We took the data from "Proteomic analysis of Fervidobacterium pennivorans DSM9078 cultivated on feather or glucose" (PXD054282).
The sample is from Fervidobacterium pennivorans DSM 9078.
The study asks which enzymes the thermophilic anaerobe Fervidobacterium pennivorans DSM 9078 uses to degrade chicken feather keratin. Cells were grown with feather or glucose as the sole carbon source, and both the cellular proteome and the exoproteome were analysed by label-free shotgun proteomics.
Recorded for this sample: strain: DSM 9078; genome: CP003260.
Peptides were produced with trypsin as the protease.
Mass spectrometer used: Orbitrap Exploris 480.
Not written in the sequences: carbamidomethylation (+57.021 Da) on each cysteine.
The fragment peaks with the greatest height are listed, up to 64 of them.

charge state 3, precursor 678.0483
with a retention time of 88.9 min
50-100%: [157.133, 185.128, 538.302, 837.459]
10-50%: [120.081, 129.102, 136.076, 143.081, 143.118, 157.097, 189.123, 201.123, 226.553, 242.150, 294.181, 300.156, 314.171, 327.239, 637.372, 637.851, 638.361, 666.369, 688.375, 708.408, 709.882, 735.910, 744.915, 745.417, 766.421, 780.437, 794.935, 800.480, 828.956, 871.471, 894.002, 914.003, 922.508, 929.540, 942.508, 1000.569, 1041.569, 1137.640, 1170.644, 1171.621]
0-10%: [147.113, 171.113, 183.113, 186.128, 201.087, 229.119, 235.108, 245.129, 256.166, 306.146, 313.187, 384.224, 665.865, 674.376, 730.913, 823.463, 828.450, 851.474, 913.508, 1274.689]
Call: AALGAIQNRLEHTIANLGVA
Chance of being right: 0.98
Molecular formula: C88H150N28O27
Monoisotopic mass: 2031.1225 Da
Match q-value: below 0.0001
Species: Fervidobacterium pennivorans
Specificity: one end was not made by the enzyme
Order not fixed by the main ion series: I6-E11, V19-A20
Fragment ions:
b16++	837.459
b13++	688.375
b18++	922.508
b15++	780.437
internal ALG	242.150
b12++	637.851
b11	1137.640
y2	189.123
b14-H2O++	735.910
b14++ M+1	745.417
b18-NH3++	914.003
b2	143.081
b14++	744.915
y12-H2O++	638.361
b17++	894.002
b16-H2O++ M+1	828.956
y16-H2O++	851.474
b4	313.187
b16-H2O++	828.450
b12	1274.689
b3	256.166
b5	384.224
y2-H2O	171.113
b18-H2O++	913.508